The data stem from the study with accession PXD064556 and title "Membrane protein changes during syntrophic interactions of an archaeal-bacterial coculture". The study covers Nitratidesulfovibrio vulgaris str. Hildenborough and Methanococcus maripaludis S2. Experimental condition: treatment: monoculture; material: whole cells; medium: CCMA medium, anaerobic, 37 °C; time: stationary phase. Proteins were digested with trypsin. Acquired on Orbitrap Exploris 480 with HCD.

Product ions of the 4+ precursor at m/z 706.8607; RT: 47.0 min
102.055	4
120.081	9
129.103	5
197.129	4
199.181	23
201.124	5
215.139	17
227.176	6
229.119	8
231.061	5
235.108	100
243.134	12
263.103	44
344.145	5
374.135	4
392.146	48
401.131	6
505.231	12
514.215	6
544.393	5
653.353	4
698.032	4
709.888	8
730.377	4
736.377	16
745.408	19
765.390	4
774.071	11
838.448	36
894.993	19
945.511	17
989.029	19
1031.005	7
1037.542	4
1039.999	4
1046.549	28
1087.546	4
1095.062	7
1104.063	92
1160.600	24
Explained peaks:
544.39: y4
653.35: y10^2
709.89: y11^2 +L
745.41: y12^2 +A
838.45: y13^2 +W
894.99: y14^2 +L
945.51: y15^2 +T
989.03: y16^2 +S
1046.55: y17^2 +D
698.03: y17^3
1104.06: y18^2 +D
736.38: y18^3
1160.60: y19^2 +I
774.07: y19^3
263.10: b2 +DF
392.15: b3 +E
505.23: b4 +L
129.10: y1-18
1037.54: y17-18^2
1095.06: y18-18^2
374.14: b3-18
235.11: a2
197.13: int TL-18
199.18: int LI-28
201.12: int ID-28
215.14: int TL
227.18: int LI
229.12: int ID
231.06: int DD
243.13: int EL
344.15: int IDD
102.06: imm(E)
120.08: imm(F)
Putative peptide: DFELIDDSTLWALEKEMEDRLKK
Reliability: 99%
Other contenders: n/a
PTMs: none; Molecular formula: C125H198N30O42S; Monoisotopic mass: 2823.4001 Da; Intensity explained: 95%; From protein: A-type ATP synthase subunit E (atpE, Q6LYF0); Location: 130-152; Taxon: Methanococcus maripaludis; Order taken from the database: D1-F2, E14-D19, R20-K23